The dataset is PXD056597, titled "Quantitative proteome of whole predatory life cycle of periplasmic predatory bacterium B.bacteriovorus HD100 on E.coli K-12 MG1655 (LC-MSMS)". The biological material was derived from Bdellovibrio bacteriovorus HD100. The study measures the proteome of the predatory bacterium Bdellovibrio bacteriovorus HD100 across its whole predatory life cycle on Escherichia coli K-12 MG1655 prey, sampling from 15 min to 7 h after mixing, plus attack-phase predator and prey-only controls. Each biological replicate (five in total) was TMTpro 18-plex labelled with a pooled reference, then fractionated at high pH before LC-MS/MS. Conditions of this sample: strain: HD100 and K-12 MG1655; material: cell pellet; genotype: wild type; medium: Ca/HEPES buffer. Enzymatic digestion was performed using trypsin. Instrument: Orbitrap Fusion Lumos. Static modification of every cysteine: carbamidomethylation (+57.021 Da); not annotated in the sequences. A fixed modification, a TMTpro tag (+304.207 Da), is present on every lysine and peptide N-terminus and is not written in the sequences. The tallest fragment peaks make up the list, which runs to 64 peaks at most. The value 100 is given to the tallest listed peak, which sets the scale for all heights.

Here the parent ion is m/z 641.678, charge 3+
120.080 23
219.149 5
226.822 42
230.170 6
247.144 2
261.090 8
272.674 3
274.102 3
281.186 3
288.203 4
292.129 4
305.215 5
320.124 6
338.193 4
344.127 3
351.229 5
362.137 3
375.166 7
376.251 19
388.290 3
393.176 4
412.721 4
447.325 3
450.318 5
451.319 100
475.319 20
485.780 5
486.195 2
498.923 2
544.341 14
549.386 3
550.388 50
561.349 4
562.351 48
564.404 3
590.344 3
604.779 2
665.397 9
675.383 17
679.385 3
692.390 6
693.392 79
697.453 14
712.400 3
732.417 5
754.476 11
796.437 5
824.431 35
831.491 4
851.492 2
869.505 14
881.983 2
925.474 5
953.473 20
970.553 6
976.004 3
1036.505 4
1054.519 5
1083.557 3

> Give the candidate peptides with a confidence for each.
* AVSMMETDGFVK | confident, 99%

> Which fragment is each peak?
Imm-F 120.080, int. FV-CO 219.149, int. FV 247.144, int. ME 261.090, int. TDG 274.102, intact tag 305.215, int. DGF 320.124, int. MET-H2O 344.127, int. MET 362.137, b1 376.251, a2 447.325, y1 451.319, b2 475.319, y6++ 485.780, b3-H2O 544.341, y2 550.388, b3 562.351, a4 665.397, b4-H2O 675.383, b4 693.392, y3 697.453, y4 754.476, a5 796.437, b5 824.431, y5-H2O 851.492, y5 869.505, a6 925.474, b6 953.473, y6 970.553, b7-H2O 1036.505, b7 1054.519

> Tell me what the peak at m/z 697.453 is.
m/z 697.453 corresponds to y3, i.e. the last 3 residues (FVK), charge 1+.